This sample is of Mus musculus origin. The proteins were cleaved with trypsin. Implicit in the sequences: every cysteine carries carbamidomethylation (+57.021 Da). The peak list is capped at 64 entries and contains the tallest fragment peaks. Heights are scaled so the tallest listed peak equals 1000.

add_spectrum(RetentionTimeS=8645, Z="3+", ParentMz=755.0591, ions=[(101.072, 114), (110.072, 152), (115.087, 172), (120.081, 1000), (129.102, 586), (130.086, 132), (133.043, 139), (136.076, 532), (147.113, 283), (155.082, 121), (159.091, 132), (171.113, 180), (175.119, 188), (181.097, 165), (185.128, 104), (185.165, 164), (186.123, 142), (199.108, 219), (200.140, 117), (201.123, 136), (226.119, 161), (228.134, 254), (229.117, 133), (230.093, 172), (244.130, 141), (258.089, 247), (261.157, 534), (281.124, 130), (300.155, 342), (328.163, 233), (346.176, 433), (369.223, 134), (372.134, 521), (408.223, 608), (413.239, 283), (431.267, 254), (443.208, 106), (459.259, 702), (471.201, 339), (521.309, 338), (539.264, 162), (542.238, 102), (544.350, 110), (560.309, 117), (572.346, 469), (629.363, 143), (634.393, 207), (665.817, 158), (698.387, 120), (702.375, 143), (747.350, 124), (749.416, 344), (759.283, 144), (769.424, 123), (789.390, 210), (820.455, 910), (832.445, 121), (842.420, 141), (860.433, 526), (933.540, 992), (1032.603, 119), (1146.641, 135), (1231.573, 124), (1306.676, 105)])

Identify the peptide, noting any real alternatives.
PTFLIGCAPCNVIADILFNK (0.99)

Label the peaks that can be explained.
* 147.113 = y(1)
* 261.157 = y(2)
* 408.223 = y(3)
* 521.309 = y(4)
* 634.393 = y(5)
* 749.416 = y(6)
* 820.455 = y(7)
* 933.540 = y(8)
* 1032.603 = y(9)
* 1146.641 = y(10)
* 1306.676 = y(11)
* 702.375 = y(12)++
* 199.108 = b(2)
* 346.176 = b(3)
* 459.259 = b(4)
* 572.346 = b(5)
* 629.363 = b(6)
* 789.390 = b(7)
* 860.433 = b(8)
* 1231.573 = b(11)
* 129.102 = y(1)-H2O
* 130.086 = y(1)-NH3
* 244.130 = y(2)-NH3
* 181.097 = b(2)-H2O
* 328.163 = b(3)-H2O
* 842.420 = b(8)-H2O
* 171.113 = a(2)
* 431.267 = a(4)
* 544.350 = a(5)
* 185.128 = internal IA
* 201.123 = internal DI-CO
* 229.117 = internal DI
* 258.089 = internal PC
* 300.155 = internal IAD
* 372.134 = internal PCN
* 413.239 = internal IADI
* 471.201 = internal PCNV
* 120.081 = imm F
* 133.043 = imm C(cam)

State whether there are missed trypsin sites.
No site was missed.